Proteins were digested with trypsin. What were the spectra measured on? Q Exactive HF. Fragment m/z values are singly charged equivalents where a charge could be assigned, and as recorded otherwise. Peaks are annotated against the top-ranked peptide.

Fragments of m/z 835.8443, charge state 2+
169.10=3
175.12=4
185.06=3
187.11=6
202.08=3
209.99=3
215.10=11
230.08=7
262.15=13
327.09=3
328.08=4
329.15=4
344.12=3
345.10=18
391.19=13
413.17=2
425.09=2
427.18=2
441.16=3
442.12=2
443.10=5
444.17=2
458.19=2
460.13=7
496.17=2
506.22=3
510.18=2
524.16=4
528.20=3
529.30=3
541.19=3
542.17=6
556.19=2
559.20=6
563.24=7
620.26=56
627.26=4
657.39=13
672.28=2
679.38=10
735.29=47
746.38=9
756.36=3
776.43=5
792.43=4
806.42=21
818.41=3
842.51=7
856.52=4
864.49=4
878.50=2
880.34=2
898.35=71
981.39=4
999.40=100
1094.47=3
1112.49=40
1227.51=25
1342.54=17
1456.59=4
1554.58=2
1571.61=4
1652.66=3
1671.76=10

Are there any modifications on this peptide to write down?
Yes; deamidation on N4.

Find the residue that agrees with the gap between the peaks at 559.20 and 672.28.
Observed difference: 113.08. Matching residue: leucine or isoleucine (L/I). Residue mass: 113.08.

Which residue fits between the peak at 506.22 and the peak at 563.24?
Gap 57.02: glycine (G), residue mass 57.02.

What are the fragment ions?
175.12 is y(1); 262.15 is y(2); 391.19 is y(3); 506.22 is y(4); 563.24 is y(5); 620.26 is y(6); 735.29 is y(7); 898.35 is y(8); 999.40 is y(9); 1112.49 is y(10); 1227.51 is y(11); 1342.54 is y(12); 1456.59 is y(13); 1571.61 is y(14); 215.10 is b(2); 329.15 is b(3); 444.17 is b(4); 559.20 is b(5); 672.28 is b(6); 880.34 is y(8)-H2O; 981.39 is y(9)-H2O; 1094.47 is y(10)-H2O; 1554.58 is y(14)-NH3; 541.19 is b(5)-H2O; 542.17 is b(5)-NH3; 187.11 is a(2); 202.08 is int DN-CO; 230.08 is int DN; 345.10 is int DNN(deam); 458.19 is int NN(deam)DL; 460.13 is int DNN(deam)D

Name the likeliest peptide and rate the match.
VDNN(deam)DLTYDGGDESR, probability 99%